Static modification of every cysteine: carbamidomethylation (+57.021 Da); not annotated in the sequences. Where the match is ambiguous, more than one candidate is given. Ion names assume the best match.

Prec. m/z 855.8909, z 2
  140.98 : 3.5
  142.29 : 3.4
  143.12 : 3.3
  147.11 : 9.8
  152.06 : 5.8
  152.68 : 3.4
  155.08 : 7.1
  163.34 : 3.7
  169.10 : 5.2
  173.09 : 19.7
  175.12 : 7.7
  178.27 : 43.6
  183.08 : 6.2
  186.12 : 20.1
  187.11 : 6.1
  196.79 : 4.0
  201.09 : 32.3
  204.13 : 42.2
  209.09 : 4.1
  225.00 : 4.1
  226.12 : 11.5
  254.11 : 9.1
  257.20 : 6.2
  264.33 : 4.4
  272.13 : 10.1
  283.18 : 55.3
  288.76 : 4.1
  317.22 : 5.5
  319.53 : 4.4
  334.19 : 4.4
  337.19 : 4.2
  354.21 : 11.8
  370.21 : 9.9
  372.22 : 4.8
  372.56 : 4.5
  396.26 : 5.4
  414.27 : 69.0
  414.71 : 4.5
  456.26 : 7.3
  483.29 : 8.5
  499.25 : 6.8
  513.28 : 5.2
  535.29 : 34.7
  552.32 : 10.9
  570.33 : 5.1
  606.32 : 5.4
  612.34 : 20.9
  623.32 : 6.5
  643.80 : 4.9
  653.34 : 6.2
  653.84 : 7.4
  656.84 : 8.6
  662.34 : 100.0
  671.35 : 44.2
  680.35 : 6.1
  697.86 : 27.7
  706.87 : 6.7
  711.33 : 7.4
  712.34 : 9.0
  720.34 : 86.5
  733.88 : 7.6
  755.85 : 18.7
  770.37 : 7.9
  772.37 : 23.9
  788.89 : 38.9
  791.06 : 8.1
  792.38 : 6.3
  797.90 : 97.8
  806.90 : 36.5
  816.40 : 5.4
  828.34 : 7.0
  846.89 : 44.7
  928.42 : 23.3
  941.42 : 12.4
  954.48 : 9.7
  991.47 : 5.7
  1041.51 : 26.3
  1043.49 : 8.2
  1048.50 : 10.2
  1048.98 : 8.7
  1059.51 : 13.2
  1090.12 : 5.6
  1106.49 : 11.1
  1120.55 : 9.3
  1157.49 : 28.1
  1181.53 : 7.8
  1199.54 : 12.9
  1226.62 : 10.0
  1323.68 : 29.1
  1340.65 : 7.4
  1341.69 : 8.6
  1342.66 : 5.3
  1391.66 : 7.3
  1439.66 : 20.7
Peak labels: [(147.11, "y1 +K"), (204.13, "y2 +G"), (317.22, "y3 +L"), (414.27, "y4 +P"), (828.34, "y7 +CSS[Phospho]"), (941.42, "y8 +L"), (1157.49, "y10 +SE"), (1439.66, "y13 +PGK"), (720.34, "y13++"), (755.85, "y14++ +A"), (201.09, "b2 +EA"), (272.13, "b3 +A"), (770.37, "b8"), (1043.49, "b10 +LC"), (186.12, "y2-H2O"), (187.11, "y2-NH3"), (396.26, "y4-H2O"), (483.29, "y5-H3PO4"), (570.33, "y6-H3PO4"), (1059.51, "y10-H3PO4"), (1341.69, "y13-H3PO4"), (671.35, "y13-H3PO4++"), (711.33, "y13-H2O++"), (706.87, "y14-H3PO4++"), (183.08, "b2-H2O"), (254.11, "b3-H2O"), (623.32, "b7-H2O"), (1199.54, "b12-H3PO4"), (173.09, "a2"), (806.90, "precursor-H3PO4++"), (846.89, "precursor-H2O++"), (155.08, "internal PG"), (169.10, "internal AP"), (226.12, "internal APG"), (283.18, "internal PGK"), (354.21, "internal APGK"), (370.21, "internal PGKS"), (499.25, "internal PGKSE"), (612.34, "internal PGKSEL")]
Best match: EAAPGKSELCSS[Phospho]PLGK
Posterior probability: 0.95
Lower-ranked matches: none found
Modifications: phosphorylation on S12; Chemical formula: C68H116N19O28PS; Calculated mass: 1709.7696 Da; Cleavages seen: 10 of 15; Measured neutral mass: 1709.767 Da; Residues the ladder does not order: E1-A2, P4-K6, S7-E8, S11-S12

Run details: Species listed for the study: Saccharomyces cerevisiae and Homo sapiens. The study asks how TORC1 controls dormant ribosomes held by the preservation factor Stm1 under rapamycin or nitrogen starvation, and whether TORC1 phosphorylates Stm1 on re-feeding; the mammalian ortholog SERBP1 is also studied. Sample details: extract: phosphopeptides (Fe(III)-IMAC enrichment). Data acquired on Orbitrap Fusion Lumos.